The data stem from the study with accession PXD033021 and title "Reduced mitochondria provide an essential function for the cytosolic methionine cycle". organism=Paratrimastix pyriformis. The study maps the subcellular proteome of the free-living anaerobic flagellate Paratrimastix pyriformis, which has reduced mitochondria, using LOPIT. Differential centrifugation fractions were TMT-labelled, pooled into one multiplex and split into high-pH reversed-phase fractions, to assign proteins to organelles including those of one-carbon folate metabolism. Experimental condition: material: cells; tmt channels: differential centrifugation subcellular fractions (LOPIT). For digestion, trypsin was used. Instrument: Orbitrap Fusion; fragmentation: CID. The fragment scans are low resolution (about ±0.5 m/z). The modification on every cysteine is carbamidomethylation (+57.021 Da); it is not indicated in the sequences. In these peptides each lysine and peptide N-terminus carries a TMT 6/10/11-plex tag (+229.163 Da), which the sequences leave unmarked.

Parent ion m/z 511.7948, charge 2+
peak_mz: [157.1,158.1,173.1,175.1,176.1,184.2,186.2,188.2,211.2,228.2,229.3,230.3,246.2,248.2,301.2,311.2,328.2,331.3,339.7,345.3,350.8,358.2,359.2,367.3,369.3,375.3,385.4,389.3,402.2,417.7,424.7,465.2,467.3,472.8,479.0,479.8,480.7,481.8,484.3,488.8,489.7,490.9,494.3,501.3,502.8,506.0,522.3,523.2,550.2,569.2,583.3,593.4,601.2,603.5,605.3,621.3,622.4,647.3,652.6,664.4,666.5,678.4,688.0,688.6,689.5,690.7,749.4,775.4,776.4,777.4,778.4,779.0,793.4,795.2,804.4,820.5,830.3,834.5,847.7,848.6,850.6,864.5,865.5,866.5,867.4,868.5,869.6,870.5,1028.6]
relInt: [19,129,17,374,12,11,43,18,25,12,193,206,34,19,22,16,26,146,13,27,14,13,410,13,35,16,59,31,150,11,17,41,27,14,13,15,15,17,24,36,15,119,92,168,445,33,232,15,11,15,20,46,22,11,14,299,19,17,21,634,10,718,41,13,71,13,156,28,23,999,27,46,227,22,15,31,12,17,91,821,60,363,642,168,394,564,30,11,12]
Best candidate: EYVGVAR (prob. 99%)
Modified residues: only the fixed ones
Chemical formula: C43[13C]4H76N11[15N]O13
Monoisotopic mass: 1021.5759 Da
Mass error: -0.9 ppm
Explained intensity: 59%
Backbone bonds with an ion: 6 of 6
Protein: Centromere/microtubule-binding protein cbf5 (PAPYR_3224, A0ABQ8UN45)
Protein positions: 130-136
Species: Paratrimastix pyriformis
Residues whose order the peaks leave open: none
Annotation: 158.1 = y(1)-NH3; 175.1 = y(1); 246.2 = y(2); 328.2 = y(3)-NH3; 331.3 = a(1); 345.3 = y(3); 359.2 = b(1); 402.2 = y(4); 484.3 = y(5)-NH3; 494.3 = a(2); 501.3 = y(5); 502.8 = precursor-H2O++; 522.3 = b(2); 523.2 = b(2) iso1; 593.4 = a(3); 621.3 = b(3); 622.4 = b(3) iso1; 664.4 = y(6); 678.4 = b(4); 749.4 = a(5); 777.4 = b(5); 778.4 = b(5) iso1; 820.5 = a(6); 848.6 = b(6)